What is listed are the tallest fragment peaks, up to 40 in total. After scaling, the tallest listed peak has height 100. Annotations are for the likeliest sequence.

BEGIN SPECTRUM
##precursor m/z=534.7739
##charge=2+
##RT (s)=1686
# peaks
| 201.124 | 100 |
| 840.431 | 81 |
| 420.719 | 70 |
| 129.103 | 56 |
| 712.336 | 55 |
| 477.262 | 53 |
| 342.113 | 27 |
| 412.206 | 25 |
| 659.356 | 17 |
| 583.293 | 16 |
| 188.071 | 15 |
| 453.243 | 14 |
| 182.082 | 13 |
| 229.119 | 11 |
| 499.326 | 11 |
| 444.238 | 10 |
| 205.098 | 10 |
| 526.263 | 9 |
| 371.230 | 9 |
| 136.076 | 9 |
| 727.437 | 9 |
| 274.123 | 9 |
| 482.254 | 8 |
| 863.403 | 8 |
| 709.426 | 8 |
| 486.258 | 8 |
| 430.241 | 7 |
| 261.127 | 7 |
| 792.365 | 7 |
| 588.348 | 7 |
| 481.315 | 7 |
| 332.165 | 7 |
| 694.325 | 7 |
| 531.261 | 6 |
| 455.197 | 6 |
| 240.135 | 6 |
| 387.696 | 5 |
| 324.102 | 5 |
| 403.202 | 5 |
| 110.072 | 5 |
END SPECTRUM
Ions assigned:
136.08 imm Y
182.08 y1
201.12 a2
229.12 b2
274.12 int LC(cam)
324.10 y2-H2O
342.11 y2
371.23 int IKE
412.21 y6-NH3²⁺
420.72 y6²⁺
444.24 b7²⁺
455.20 y3
477.26 y7²⁺
486.26 b4
499.33 int IKEK
526.26 precursor-NH3²⁺
531.26 int EKLC(cam)
583.29 y4
694.33 y5-H2O
709.43 b6-H2O
712.34 y5
727.44 b6
840.43 y6
Possible sequences:
1) DIKEKLC(cam)Y [99%]
Modifications: carbamidomethylation on C7
Backbone bonds with an ion: 7 of 7
Measured neutral mass: 1067.533 Da
Termini: one end was not made by the enzyme
Order not shown by the fragments: none

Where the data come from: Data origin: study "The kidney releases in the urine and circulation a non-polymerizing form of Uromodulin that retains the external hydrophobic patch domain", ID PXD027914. Species sampled: Homo sapiens. Conditions of this sample: method: Orbitrap Fusion Lumos, chymotrypsin digest, EThcD. Digestion protease: chymotrypsin. The spectra were recorded with HCD fragmentation.